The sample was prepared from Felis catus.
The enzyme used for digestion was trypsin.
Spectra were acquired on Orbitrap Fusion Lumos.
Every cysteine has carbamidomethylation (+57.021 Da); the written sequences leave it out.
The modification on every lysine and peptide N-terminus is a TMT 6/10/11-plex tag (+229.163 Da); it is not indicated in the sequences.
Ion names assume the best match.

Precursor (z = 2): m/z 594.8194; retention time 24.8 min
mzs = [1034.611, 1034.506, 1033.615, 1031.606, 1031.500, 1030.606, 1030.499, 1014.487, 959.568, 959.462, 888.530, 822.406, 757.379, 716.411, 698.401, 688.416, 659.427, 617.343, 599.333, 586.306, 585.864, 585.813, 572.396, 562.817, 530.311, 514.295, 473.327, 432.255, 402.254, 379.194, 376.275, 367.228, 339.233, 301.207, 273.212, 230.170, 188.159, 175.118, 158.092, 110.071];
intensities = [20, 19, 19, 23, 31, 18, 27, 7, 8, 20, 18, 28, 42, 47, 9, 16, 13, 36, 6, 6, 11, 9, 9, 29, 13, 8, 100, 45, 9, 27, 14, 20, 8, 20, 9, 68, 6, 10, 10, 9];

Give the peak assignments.
175.118 y1+ +R, 432.255 y4+ +LSG, 822.406 y7+ +FQD, 367.228 b1+ +H, 514.295 b2+ +F, 757.379 b4+ +QD, 379.194 b4++, 158.092 y1-NH3+, 339.233 a1+, 585.813 prec-H2O++, 586.306 prec-NH3++, 110.071 imm H, 230.170 tag ion

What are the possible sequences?
HFQDLSGR - high, 99%